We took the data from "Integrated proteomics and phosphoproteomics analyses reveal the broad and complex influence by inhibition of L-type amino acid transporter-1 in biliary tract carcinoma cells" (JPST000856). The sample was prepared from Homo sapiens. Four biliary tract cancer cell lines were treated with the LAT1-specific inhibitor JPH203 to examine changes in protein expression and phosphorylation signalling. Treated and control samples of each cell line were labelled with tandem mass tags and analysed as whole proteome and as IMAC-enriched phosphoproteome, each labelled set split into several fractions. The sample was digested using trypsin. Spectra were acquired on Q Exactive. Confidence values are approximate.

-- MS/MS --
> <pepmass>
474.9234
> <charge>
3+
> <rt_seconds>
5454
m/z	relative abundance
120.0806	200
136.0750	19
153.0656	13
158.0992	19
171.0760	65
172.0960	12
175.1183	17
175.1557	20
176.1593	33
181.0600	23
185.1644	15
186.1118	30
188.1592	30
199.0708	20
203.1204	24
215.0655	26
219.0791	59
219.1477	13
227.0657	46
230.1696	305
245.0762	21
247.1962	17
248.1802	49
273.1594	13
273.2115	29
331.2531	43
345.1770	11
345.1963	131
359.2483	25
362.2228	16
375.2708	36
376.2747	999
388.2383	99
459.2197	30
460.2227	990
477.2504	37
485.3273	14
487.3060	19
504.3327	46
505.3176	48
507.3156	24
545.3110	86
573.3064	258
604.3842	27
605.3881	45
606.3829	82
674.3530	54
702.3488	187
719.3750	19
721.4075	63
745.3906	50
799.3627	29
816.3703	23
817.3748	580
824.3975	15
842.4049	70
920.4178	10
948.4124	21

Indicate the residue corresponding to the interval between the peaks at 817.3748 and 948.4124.
The residue matching the gap of 131.0376 is methionine (M), residue mass 131.0405.

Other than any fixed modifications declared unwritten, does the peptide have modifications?
Affirmative: a TMT 6/10/11-plex tag on the N-terminus, deamidation on N5 and a TMT 6/10/11-plex tag on K8.

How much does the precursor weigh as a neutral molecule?
With 1.00728 as the proton mass, (m/z − 1.00728) × 3 = 1421.748 Da.

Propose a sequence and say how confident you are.
[TMT6plex]-DDIEN[Deamidated]MVK[TMT6plex]
How sure: 0.99

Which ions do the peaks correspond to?
y1 = 376.2747 | y3 = 606.3829 | y4 = 721.4075 | b1 = 345.1963 | b2 = 460.2227 | b3 = 573.3064 | b4 = 702.3488 | b5 = 817.3748 | b6 = 948.4124 | y1-NH3 = 359.2483 | b5-H2O = 799.3627 | a3 = 545.3110 | a4 = 674.3530 | a6 = 920.4178 | internal EN[Deamidated]-H2O = 227.0657 | internal EN[Deamidated] = 245.0762 | whole tag = 230.1696

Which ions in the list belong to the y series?
y1, y3 and y4.

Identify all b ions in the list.
b1, b2, b3, b4, b5 and b6.